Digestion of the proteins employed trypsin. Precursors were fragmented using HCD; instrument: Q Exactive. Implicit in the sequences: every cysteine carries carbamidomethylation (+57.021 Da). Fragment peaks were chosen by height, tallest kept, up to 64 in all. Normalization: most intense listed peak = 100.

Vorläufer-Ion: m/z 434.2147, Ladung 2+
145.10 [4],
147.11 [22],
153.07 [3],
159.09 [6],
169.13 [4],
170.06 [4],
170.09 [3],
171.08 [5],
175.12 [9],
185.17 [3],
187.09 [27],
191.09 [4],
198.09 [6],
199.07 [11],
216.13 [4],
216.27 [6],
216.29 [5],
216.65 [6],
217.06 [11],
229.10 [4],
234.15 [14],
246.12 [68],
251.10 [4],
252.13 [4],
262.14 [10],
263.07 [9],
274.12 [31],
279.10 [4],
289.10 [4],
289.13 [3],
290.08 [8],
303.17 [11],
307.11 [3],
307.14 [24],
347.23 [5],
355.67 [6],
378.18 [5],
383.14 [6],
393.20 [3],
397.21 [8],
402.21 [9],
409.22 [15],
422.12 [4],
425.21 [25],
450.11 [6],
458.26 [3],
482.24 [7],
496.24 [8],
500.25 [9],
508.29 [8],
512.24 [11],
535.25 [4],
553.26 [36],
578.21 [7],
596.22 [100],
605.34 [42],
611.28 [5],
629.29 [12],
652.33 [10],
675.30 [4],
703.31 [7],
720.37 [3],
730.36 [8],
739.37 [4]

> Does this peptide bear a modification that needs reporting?
No reportable modification.

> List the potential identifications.
QSVGSFDK (confidence 99%)

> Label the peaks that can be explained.
y_1 at 147.11 | b_2-H2O at 198.09 | b_2-NH3 at 199.07 | y_2 at 262.14 | parent-H2O^2 at 425.21 | y_4 at 496.24 | y_5-H2O at 535.25 | y_5 at 553.26 | y_6 at 652.33 | b_7-H2O at 703.31 | y_7 at 739.37
Another precursor seems to contribute: M(+15.99)DPVAYR [z=2] - y_1 at 175.12 | b_2 at 263.07 | y_3 at 409.22 | y_4 at 508.29 | y_5 at 605.34 | y_6 at 720.37